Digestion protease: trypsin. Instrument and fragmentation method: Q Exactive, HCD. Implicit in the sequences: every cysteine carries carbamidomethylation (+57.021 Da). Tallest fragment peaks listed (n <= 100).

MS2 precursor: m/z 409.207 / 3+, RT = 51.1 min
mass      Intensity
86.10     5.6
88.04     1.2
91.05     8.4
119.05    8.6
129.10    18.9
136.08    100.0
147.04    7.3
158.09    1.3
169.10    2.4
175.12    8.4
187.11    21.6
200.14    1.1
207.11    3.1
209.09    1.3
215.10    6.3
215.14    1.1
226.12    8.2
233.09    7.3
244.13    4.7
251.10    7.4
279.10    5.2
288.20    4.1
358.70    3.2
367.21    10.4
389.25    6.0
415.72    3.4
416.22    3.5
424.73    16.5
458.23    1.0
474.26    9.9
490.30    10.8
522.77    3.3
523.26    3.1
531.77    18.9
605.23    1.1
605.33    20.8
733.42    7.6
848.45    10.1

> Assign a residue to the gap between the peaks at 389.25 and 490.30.
The gap is 101.05, which matches threonine (T), residue mass 101.05.

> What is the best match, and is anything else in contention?
* YDVDKDTTLR	99%

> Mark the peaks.
136.08 is imm Y, 187.11 is DV-CO internal, 605.33 is y5, 531.77 is y9++, 424.73 is y7++, 490.30 is y4, 367.21 is y6++, 848.45 is y7, 474.26 is y8++, 175.12 is y1, 733.42 is y6, 251.10 is a2, 215.10 is DV internal, 389.25 is y3, 86.10 is imm L/I, 279.10 is b2, 244.13 is DK internal, 288.20 is y2, 416.22 is y7-NH3++, 415.72 is y7-H2O++, 522.77 is y9-H2O++, 358.70 is y6-NH3++, 523.26 is y9-NH3++, 158.09 is y1-NH3, 88.04 is imm D, 215.14 is TL internal, 458.23 is DVDK internal

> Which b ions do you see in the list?
b2.

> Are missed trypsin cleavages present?
missed=1; after K5.

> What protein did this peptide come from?
Voltage-dependent anion-selective channel protein 2 (NEMVEDRAFT_v1g194326, A7SWS9), residues 226 to 235.